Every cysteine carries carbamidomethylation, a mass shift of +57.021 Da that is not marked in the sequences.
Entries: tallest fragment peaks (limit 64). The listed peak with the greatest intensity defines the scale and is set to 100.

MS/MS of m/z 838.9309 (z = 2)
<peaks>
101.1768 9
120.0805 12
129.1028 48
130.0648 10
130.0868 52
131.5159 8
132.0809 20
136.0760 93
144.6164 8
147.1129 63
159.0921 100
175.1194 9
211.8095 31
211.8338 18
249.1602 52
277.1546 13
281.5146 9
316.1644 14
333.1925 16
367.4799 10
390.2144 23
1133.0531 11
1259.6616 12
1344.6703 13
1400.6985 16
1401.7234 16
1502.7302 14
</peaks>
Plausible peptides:
  IYGDWTRPNLAGWK (90%)
Modifications: none
Elemental formula: C79H113N21O20
Calculated mass: 1675.8471 Da
Backbone bonds with an ion: 4 of 13
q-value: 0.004
Source protein: NYN domain-containing protein (H16_A3546, Q0K5W6)
Position in protein: 44-57
Protein's organism: Cupriavidus necator
Stretches of unproven order: I1-Y2, G3-A11
Peak assignments:
ion	m/z
y_1-H2O	129.1028
y_1-NH3	130.0868
imm. Y	136.0760
y_1	147.1129
imm. W	159.0921
a_2	249.1602
b_2	277.1546
b_3-H2O	316.1644
y_2	333.1925
y_3	390.2144
b_12	1344.6703
y_12	1400.6985

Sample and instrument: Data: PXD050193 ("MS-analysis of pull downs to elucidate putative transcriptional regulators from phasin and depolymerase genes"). Sample origin: Cupriavidus necator H16. The sample: strain: Re2058/pCB113 (derived from H16); material: promoter pull-down eluate from crude protein extract; medium: mineral salts medium with canola oil and urea; treatment: promoter DNA pull-down. The proteins were cleaved with trypsin. The mass spectrometer was Q Exactive HF. Peaks come from MaxQuant's processed lists, in which most multiply charged fragments are given as 1+.